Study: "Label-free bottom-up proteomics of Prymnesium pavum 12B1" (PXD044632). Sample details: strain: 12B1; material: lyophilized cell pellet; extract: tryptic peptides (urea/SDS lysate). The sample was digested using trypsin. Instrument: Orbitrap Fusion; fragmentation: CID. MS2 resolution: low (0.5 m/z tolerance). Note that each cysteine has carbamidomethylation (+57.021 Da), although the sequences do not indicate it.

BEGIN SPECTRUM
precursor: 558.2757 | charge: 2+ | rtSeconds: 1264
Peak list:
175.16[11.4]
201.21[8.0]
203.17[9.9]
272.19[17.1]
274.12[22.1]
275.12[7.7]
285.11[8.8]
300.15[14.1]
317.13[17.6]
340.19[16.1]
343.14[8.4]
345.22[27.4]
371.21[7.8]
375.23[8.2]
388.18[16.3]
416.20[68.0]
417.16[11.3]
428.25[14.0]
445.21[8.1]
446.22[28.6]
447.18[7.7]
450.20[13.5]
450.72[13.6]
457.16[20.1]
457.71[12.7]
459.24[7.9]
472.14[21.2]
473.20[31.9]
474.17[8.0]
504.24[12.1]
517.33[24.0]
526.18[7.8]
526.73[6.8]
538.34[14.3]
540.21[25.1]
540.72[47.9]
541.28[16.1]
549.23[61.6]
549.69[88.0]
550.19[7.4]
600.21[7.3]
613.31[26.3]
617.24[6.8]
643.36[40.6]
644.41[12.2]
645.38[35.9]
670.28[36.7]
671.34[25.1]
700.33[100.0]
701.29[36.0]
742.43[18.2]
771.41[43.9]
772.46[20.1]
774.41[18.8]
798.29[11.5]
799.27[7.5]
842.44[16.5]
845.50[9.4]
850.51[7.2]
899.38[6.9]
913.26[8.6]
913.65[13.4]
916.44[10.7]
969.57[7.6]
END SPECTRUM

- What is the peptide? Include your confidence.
  AMAAAGPEAQAK - confident

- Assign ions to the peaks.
  175.16 → a2
201.21 → y2-NH3
203.17 → b2
274.12 → b3
317.13 → a4
345.22 → b4
388.18 → a5
416.20 → b5
445.21 → a6
473.20 → b6
474.17 → b6 M+1
549.69 → precursor-H2O²⁺
643.36 → y6
644.41 → y6 M+1
700.33 → y7
701.29 → y7 M+1
771.41 → y8
772.46 → y8 M+1
842.44 → y9
969.57 → b11

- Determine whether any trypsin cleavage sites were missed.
  No missed sites.